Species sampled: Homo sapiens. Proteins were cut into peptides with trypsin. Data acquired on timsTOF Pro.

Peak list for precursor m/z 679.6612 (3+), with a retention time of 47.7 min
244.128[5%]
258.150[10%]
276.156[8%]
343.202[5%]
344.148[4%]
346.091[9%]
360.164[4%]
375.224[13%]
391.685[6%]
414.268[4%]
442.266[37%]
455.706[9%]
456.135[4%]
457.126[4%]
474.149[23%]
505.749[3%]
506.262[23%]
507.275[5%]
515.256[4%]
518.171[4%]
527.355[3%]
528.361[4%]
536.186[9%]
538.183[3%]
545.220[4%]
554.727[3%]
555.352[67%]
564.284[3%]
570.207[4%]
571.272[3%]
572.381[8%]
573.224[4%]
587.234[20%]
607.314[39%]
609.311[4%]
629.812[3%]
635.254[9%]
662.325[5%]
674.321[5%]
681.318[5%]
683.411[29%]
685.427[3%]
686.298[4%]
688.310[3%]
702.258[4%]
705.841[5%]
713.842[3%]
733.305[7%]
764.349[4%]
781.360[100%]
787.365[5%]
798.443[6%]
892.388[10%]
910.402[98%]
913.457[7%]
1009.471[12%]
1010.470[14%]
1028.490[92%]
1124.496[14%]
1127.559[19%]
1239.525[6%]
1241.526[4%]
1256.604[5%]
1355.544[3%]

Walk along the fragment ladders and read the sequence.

The 3+ precursor ion, m/z 679.6612, has neutral mass 2035.962 Da.

The y-ion series, read from the C-terminus, with a start of 19.018 (water plus a proton):
y2 276.156: +257.138 = a gap that may be E + K, or R + T (this step gives no order)
y3 375.224: +99.068 = V
y4 506.262: +131.038 = M
y5 607.314: +101.052 = T
y6 781.360: +174.046 = C(+71.04)
y7 910.402: +129.042 = E
y8 1009.471: +99.069 = V
y9 1124.496: +115.025 = D
y10 1239.525: +115.029 = D
From the last y ion to the whole peptide (MH+): 797.44 = a gap (residues unknown)

b ladder (N-terminus first), start = proton (1.007):
b2 244.128: +243.121 = a gap that may be D + K, or G + W, or R + S (this step gives no order)
b3 343.202: +99.074 = V
b4 442.266: +99.064 = V
b5 555.352: +113.086 = L/I
b6 683.411: +128.059 = Q
b7 798.443: +115.032 = D
b8 913.457: +115.014 = D
b9 1028.490: +115.033 = D
b10 1127.559: +99.069 = V
b11 1256.604: +129.045 = E

Partial sequence: <243.121>VVLQDDDVEC[Propionamide]TMV<257.138>. L = Leu or Ile.

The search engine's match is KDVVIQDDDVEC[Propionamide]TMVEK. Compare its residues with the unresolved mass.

243.121 = KD (calculated 243.122)
257.138 = EK (calculated 257.138)
Peptide mass: 2035.944 Da (calculated).

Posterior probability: 0.99
Fragment assignments: b2 244.128, y2 276.156, b3 343.202, int. DVE 344.148, int. DDD 346.091, y3 375.224, b4 442.266, y7 2+ 455.706, int. QDDD 474.149, b9-H2O 2+ 505.749, y4 506.262, a5 527.355, int. EC[Propionamide]TM 536.186, b5 555.352, b10 2+ 564.284, y5 607.314, b6 683.411, y6 781.360, b7 798.443, y7-H2O 892.388, y7 910.402, b8 913.457, y8 1009.471, y8 13C 1010.470, b9 1028.490, y9 1124.496, b10 1127.559, y10 1239.525, b11 1256.604